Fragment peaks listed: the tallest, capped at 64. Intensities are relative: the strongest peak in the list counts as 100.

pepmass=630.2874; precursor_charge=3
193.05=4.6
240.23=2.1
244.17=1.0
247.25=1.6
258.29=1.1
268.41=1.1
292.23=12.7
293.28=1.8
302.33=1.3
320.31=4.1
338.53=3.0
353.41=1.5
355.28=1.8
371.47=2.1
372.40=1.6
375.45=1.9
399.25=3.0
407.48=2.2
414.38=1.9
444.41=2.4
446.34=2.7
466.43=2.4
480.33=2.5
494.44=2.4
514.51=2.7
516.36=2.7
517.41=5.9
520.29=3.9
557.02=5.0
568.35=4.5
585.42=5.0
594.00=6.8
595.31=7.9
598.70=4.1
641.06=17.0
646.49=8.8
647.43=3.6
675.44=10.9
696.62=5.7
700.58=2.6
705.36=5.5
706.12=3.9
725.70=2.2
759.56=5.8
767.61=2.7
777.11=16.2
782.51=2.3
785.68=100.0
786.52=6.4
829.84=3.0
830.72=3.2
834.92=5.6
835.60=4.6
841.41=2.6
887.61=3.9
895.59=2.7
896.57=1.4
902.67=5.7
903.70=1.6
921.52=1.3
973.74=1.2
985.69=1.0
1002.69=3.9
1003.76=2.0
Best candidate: [Carbamidomethyl]-YVC[Carbamidomethyl]EGPSHGGLPGASSEK 35%
Precursor neutral mass: 1887.840 Da
Ions assigned: 292.23 (a2); 320.31 (b2); 480.33 (b3); 641.06 (y14++); 675.44 (y7); 785.68 (y16++); 902.67 (y10); 903.70 (y10 isotope)

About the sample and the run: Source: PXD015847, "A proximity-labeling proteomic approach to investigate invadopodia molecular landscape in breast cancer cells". The material is from Homo sapiens. The sample: strain: MDA-MB-231; material: cells; extract: avidin pulldown of biotinylated proteins. Digested with trypsin. The instrument used was LTQ Orbitrap Velos. The fragment scans are low resolution (about ±0.5 m/z).